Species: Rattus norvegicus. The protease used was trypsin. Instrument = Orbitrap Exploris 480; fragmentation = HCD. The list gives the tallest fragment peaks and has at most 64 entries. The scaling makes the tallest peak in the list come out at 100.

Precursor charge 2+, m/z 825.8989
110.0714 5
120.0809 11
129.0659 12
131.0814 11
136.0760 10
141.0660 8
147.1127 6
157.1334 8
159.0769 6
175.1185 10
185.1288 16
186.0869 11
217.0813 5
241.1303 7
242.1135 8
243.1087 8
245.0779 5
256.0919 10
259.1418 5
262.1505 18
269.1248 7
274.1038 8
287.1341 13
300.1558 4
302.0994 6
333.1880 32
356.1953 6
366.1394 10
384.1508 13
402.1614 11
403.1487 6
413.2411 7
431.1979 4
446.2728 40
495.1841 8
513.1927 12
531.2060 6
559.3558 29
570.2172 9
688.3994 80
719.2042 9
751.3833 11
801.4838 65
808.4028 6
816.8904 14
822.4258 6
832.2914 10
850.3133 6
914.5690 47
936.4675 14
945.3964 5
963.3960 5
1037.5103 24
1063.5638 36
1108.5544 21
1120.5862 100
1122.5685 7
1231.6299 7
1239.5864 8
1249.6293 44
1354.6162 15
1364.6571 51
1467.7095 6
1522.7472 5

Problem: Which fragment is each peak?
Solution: y(1) at 175.1185, y(2) at 262.1505, y(3) at 333.1880, y(4) at 446.2728, y(5) at 559.3558, y(6) at 688.3994, y(7) at 801.4838, y(8) at 914.5690, y(9) at 1063.5638, y(10) at 1120.5862, y(11) at 1249.6293, y(12) at 1364.6571, b(2) at 129.0659, b(3) at 186.0869, b(4) at 287.1341, b(5) at 402.1614, b(6) at 531.2060, b(9) at 850.3133, b(10) at 963.3960, y(11)-18 at 1231.6299, b(4)-18 at 269.1248, b(5)-18 at 384.1508, b(6)-18 at 513.1927, b(7)-18 at 570.2172, b(9)-18 at 832.2914, a(4) at 259.1418, prec-18^2 at 816.8904, int GT-28 at 131.0814, int GT-18 at 141.0660, int LA-28 at 157.1334, int GT at 159.0769, int LA at 185.1288, int TD at 217.0813, int DE at 245.0779, int GTD-18 at 256.0919, int GTD at 274.1038, int DEG at 302.0994, int GTDE at 403.1487

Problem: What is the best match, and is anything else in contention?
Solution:
  GAGTDEGC(mmts)LIEILASR, probability 0.99

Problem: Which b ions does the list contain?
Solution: b2, b3, b4, b5, b6, b9 and b10.

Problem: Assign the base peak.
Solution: Ion y(10) is the peak at m/z 1120.5862: the last 10 residues (GCLIEILASR), charge 1+.